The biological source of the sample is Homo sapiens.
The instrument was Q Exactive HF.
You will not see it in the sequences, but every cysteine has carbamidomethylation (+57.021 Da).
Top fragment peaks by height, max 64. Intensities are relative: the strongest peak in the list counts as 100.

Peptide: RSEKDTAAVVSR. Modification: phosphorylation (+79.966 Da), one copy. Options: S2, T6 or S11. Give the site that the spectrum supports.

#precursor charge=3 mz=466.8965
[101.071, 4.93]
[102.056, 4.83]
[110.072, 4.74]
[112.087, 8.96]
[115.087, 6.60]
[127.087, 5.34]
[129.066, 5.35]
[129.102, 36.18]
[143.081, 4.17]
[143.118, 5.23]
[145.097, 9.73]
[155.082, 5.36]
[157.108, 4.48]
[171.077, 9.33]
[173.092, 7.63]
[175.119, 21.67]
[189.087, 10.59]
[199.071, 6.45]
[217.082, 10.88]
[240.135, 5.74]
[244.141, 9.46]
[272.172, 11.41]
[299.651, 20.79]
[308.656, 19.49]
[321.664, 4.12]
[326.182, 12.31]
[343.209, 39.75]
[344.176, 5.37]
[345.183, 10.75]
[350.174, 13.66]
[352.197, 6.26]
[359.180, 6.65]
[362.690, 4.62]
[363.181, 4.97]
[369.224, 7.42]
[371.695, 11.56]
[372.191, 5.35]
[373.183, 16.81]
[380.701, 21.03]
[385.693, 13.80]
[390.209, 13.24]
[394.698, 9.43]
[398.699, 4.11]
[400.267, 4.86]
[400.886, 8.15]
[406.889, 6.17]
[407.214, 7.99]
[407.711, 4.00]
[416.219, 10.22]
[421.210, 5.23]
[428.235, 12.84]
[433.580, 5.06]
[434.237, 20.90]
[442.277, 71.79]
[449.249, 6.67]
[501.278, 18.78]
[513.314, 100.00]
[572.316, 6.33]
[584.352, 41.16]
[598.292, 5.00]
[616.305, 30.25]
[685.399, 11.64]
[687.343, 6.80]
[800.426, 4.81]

The site that agrees with b6++ at 359.180 and b7++ at 394.698 is S11 and not T6. Fits S11, not S2: b5++ at 308.656, b4 at 501.278 and b5 at 616.305. The modification is on S11: RSEKDTAAVVS(+79.97)R.

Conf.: firm
Annotation: 102.056 (imm. E), 112.087 (imm. R-NH3), 115.087 (int. AA-CO), 143.081 (int. AA), 145.097 (int. TA-CO), 155.082 (int. TA-H2O), 157.108 (y1-H2O), 173.092 (int. TA), 175.119 (y1), 189.087 (int. SE-CO), 199.071 (int. SE-H2O), 217.082 (int. SE), 244.141 (b2), 299.651 (b5-H2O++), 308.656 (b5++), 343.209 (y3-H3PO4), 350.174 (b6-H2O++), 359.180 (b6++), 373.183 (b3), 385.693 (b7-H2O++), 394.698 (b7++), 416.219 (int. KDTA), 421.210 (b8-H2O++), 434.237 (p-H3PO4+++), 442.277 (y4-H3PO4), 501.278 (b4), 513.314 (y5-H3PO4), 584.352 (y6-H3PO4), 598.292 (b5-H2O), 616.305 (b5), 685.399 (y7-H3PO4), 800.426 (y8-H3PO4)